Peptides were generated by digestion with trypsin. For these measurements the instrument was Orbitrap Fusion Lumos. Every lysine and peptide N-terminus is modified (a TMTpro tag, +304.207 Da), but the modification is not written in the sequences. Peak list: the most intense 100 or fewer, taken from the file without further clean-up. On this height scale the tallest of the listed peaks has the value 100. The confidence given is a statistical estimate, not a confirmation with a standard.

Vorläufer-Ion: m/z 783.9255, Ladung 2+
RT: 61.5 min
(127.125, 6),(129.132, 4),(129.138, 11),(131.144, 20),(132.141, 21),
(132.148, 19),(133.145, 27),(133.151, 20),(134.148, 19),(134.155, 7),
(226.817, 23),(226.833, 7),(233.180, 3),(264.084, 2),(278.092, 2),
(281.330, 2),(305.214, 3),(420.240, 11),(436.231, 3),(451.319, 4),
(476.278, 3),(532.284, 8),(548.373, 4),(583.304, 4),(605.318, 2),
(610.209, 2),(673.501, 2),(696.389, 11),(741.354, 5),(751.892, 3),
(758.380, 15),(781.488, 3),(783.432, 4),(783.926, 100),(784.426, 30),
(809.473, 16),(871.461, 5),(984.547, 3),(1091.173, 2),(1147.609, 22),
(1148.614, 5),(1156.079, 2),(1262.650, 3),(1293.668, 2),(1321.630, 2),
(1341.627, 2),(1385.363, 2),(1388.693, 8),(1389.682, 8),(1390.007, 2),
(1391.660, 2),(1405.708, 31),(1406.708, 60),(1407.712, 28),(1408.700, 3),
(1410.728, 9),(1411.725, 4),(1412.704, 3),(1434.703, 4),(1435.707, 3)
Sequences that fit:
1. DYLLPENSGVR (very high, 99%)
Modified residues: only the fixed ones; Mass error: -0.6 ppm; Matched intensity: 62%; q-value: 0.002; Neutral mass: 1565.836 Da; Stretches of unproven order: P5-E6, N7-G9, V10-R11
Assigned peaks: 783.926 precursor++ | 784.426 precursor++ iso1 | 133.145 reporter ion | 1147.609 y10 | 132.141 reporter ion | 133.151 reporter ion | 131.144 reporter ion | 132.148 reporter ion | 134.148 reporter ion | 809.473 b4 | 758.380 y7 | 696.389 b3 | 129.138 reporter ion | 420.240 b1 | 532.284 y5 | 134.155 reporter ion | 127.125 reporter ion | 871.461 y8 | 741.354 y7-NH3 | 1148.614 y10 iso1 | 583.304 b2 | 129.132 reporter ion | 305.214 tag ion | 984.547 y9 | 436.231 y8++ | 1293.668 b9